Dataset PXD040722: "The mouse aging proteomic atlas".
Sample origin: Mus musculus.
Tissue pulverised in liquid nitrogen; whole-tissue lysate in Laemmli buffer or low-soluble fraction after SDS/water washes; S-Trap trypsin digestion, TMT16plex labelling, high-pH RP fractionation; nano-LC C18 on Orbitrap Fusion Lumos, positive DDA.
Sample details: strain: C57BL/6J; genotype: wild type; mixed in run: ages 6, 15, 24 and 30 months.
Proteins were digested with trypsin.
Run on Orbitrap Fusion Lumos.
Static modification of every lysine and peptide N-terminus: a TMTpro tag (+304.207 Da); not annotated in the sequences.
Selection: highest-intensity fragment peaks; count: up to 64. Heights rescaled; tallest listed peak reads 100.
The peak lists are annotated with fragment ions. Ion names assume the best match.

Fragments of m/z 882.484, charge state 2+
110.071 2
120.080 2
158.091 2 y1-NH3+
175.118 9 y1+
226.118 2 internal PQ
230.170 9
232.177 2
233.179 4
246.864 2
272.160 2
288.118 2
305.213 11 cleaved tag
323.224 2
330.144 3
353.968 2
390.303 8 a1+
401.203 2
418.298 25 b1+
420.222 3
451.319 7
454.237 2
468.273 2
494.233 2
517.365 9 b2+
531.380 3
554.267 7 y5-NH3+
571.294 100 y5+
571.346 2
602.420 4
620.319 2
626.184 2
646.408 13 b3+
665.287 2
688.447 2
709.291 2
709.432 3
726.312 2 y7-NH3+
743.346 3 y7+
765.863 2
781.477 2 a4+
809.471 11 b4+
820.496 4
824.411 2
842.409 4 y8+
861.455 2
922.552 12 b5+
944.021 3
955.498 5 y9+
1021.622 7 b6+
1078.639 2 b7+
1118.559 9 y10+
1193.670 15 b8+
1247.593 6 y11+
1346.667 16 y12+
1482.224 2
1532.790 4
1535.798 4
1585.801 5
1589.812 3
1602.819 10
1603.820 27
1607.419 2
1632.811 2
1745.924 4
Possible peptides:
1) IVEYLVGDGPQNR (very strong)
Chemical formula: C72[13C]7H127N19[15N]2O24; Calculated mass: 1762.9538 Da; Matched intensity: 66%; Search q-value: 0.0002; From protein: Endoplasmic reticulum junction formation protein lunapark (Lnpk, Q7TQ95); Protein positions: 254-266; Organism: Mus musculus; Observed mass: 1762.953 Da